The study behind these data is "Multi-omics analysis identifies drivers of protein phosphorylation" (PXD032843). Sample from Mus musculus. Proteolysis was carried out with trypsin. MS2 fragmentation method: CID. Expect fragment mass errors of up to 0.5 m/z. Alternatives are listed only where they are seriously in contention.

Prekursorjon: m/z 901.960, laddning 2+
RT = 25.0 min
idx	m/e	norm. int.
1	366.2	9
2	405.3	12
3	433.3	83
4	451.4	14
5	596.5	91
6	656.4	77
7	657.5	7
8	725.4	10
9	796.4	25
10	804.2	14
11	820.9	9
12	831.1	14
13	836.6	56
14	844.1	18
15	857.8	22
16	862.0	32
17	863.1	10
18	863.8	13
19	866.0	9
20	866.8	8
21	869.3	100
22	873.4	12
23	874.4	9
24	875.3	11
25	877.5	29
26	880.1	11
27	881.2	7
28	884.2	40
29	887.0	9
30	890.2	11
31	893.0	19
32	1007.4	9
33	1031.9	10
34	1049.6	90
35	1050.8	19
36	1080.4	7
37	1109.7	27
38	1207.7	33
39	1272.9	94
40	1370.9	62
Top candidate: [+304.2071]-QPGS[+79.9663]PGVAEPGAPVR
Probability: 90%
Explained intensity: 59%
Precursor neutral mass: 1801.905 Da
Fragment matches: y6 at 596.5 | y7 at 725.4 | y8 at 796.4 | y11 at 1049.6 | y14 at 1370.9 | b1 at 433.3 | b7 at 1007.4 | b9 at 1207.7 | y9-H2O at 877.5 | y14-H3PO4 at 1272.9 | b4-H3PO4 at 656.4 | b9-H3PO4 at 1109.7 | a1 at 405.3 | precursor-H2O++ at 893.0 | b4-H3PO4 isotope at 657.5